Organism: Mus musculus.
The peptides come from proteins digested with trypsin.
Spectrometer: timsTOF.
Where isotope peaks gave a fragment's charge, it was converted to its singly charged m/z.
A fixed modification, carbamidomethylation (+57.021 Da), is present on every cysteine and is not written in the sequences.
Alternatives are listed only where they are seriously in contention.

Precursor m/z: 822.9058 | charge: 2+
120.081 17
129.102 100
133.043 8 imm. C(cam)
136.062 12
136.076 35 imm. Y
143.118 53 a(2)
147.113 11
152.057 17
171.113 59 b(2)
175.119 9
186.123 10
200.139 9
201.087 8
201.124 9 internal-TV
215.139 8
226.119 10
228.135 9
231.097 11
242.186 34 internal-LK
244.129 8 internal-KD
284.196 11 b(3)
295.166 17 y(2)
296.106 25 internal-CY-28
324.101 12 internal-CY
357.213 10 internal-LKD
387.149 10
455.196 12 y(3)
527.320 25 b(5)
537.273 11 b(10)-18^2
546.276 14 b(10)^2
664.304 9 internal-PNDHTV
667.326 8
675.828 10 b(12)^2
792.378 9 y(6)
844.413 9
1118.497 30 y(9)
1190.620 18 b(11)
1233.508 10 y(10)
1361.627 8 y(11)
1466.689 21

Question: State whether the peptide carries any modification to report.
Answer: The answer is no.

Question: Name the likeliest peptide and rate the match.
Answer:
  AVLKDPNDHTVCYL (0.99)

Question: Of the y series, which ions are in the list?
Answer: y2, y3, y6, y9, y10 and y11.

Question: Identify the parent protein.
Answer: NADH-cytochrome b5 reductase 3 (Cyb5r3, Q9DCN2), residues 193 to 206.

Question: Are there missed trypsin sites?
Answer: The chain stayed uncut after K4, which makes 1.

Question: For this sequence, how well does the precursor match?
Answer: The expected m/z is 822.9061, making the error -0.4 ppm.